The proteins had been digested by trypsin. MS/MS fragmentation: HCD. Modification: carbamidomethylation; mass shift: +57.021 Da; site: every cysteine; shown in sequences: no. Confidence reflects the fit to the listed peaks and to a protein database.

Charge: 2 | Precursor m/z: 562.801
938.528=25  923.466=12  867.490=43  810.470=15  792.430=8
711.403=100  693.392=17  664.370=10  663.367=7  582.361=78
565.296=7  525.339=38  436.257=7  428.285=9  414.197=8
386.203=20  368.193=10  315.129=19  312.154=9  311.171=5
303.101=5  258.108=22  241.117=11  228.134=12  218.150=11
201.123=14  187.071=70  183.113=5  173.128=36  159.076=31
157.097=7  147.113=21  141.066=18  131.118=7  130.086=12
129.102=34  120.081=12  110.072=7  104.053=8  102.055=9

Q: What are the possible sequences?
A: GEAGVEGPPLAK (almost certain)

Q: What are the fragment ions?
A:
- 711.403: y7
- 582.361: y6
- 187.071: b2
- 867.490: y9
- 525.339: y5
- 129.102: y1-H2O
- 159.076: a2
- 938.528: y10
- 258.108: b3
- 147.113: y1
- 386.203: a5
- 315.129: b4
- 693.392: y7-H2O
- 810.470: y8
- 201.123: y2-NH3
- 228.134: int AGV
- 130.086: y1-NH3
- 218.150: y2
- 428.285: y4
- 102.055: imm E
- 414.197: b5
- 157.097: int GV

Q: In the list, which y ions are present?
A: y1, y2, y4, y5, y6, y7, y8, y9 and y10.

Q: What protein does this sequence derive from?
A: Caskin-1 (CASKIN1, Q8WXD9), residues 1106 to 1117.

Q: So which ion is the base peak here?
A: m/z 711.403: y7, the last 7 residues (EGPPLAK), charge 1+.